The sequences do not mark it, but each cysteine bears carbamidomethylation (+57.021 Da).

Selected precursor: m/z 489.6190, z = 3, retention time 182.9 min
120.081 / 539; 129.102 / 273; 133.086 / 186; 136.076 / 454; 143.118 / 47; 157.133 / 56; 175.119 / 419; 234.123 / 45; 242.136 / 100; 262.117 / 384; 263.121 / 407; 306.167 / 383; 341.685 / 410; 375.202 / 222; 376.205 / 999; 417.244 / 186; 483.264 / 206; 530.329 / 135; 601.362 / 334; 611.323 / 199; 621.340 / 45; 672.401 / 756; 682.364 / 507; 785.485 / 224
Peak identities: y1 (175.119); y3 (417.244); y4 (530.329); y5 (601.362); y6 (672.401); y7 (785.485); b4 (483.264); b4++ (242.136); b5 (611.323); b5++ (306.167); b6 (682.364); b6++ (341.685)
Matches:
#1 RTPQQALAALLER, probability 99%
Molecular formula: C63H111N21O19; Share of listed intensity explained: 51%; Bonds covered: 8 of 12; Taxon: Pseudomonas putida

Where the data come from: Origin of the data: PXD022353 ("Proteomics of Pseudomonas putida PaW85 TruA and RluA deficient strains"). Source species: Pseudomonas putida KT2440. Sample details: strain: PaW85 (KT2440 isogenic); material: whole cells; genotype: wild type; medium: M9 glucose + casamino acids; time: mid-log phase. Protease used: trypsin. Analysis was carried out on LTQ Orbitrap XL.